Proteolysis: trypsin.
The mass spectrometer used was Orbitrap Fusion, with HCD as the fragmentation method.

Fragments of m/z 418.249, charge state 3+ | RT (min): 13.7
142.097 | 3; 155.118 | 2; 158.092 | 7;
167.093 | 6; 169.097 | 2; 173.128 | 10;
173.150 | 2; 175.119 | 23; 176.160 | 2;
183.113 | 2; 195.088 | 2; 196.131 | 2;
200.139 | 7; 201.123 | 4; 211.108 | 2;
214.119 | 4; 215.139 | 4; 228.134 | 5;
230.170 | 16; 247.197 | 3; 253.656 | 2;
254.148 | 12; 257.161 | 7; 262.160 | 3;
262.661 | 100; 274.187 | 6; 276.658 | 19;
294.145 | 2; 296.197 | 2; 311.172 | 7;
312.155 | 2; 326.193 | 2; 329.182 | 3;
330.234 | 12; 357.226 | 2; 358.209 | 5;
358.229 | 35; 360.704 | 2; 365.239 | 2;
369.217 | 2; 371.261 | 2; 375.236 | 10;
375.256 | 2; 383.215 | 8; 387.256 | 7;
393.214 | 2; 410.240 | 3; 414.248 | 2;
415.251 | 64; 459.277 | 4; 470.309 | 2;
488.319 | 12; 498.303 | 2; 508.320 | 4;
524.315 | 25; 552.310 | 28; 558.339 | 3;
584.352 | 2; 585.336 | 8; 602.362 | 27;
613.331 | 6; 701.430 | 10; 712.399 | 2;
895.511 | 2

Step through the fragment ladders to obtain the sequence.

Precursor m/z 418.249, charge 3+, neutral mass 1251.725 Da.

Reading from the C-terminal end, the y series starts at water plus a proton (19.018):
y1 175.119: +156.101 = R
y2 274.187: +99.068 = V
y3 375.236: +101.049 = T
y4 488.319: +113.083 = L/I
y5 602.362: +114.043 = N
y6 701.430: +99.068 = V
y8 895.511: +194.081 = a gap that could be G + H
Mass difference, last y ion to MH+: 357.22 = Q with the terminal +229.16

b series (read from the N-terminus; start 1.007, a proton):
b1 358.229: +357.222 = Q with the terminal +229.16
b2 415.251: +57.022 = G
b3 552.310: +137.059 = H

Match = [TMT6plex]-QGHVNLTVR, mass (calc.) = 1251.725 Da. The mass differences alone cannot distinguish L from I.

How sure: confident, 99%
Annotation:
* 158.092 = y1-NH3
* 167.093 = int GH-CO
* 173.128 = int TV-CO
* 175.119 = y1
* 183.113 = int TV-H2O
* 195.088 = int GH
* 200.139 = int NL-CO
* 201.123 = int TV
* 214.119 = int VN
* 215.139 = int LT
* 228.134 = int NL
* 230.170 = intact tag
* 257.161 = y2-NH3
* 274.187 = y2
* 276.658 = b3++
* 311.172 = int NLT-H2O
* 326.193 = b4++
* 329.182 = int NLT
* 330.234 = a1
* 357.226 = y3-H2O
* 358.209 = y3-NH3
* 358.229 = b1
* 375.236 = y3
* 383.215 = b5++
* 387.256 = a2
* 415.251 = b2
* 470.309 = y4-H2O
* 488.319 = y4
* 524.315 = a3
* 552.310 = b3
* 584.352 = y5-H2O
* 585.336 = y5-NH3
* 602.362 = y5
* 701.430 = y6
* 895.511 = y8